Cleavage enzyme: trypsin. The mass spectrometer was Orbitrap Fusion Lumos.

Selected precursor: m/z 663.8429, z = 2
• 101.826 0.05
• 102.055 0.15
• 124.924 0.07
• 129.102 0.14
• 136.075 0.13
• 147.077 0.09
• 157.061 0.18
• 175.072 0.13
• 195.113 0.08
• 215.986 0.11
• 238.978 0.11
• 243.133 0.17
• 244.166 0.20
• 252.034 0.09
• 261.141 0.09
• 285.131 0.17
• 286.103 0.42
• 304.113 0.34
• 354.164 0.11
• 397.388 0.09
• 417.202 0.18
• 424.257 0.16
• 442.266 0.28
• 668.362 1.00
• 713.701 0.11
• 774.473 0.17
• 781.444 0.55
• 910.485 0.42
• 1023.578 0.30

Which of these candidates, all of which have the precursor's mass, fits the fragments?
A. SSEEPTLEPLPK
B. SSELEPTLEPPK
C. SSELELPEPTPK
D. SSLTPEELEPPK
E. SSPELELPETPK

C, namely SSELELPEPTPK. Match counts for b and y ions: 4 for A, 7 for B, 9 for C, 2 for D and 2 for E.

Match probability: 0.99
Peaks accounted for: y2 = 244.166, y4 = 442.266, y6 = 668.362, y7 = 781.444, y8 = 910.485, y9 = 1023.578, b2 = 175.072, b3 = 304.113, b4 = 417.202, y1-H2O = 129.102, y4-H2O = 424.257, b2-H2O = 157.061, b3-H2O = 286.103, a2 = 147.077, EL internal = 243.133, Imm-E = 102.055